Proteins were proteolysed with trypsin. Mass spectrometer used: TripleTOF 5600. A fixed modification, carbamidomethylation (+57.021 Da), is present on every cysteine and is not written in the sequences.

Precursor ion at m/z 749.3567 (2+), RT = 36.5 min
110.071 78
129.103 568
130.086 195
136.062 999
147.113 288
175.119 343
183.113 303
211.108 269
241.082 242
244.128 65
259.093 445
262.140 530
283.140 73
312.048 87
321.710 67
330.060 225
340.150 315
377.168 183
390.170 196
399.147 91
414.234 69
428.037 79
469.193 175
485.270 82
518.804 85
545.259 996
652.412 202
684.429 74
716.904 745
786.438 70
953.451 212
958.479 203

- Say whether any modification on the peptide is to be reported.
  Yep: cyclisation to pyroglutamate on the N-terminus.

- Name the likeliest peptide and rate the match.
  [Gln->pyro-Glu]-QVEEAGDKLPADDK
Confidence: 99%
Other possibilities: none

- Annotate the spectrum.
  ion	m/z
y1-H2O	129.10
y1-NH3	130.09
y1	147.11
a2	183.11
b2	211.11
EE-H2O internal	241.08
y2-H2O	244.13
EE internal	259.09
y2	262.14
b3	340.15
y3	377.17
GDKL internal	414.23
b4	469.19
y5	545.26
y7	786.44
b9	953.45
y9	958.48

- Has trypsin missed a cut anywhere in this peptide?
  Missed after K8; count 1.

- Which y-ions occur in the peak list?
  y1, y2, y3, y5, y7 and y9.

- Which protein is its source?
  Chaperone protein DnaK (dnaK, A6T4F4), residues 549 to 562.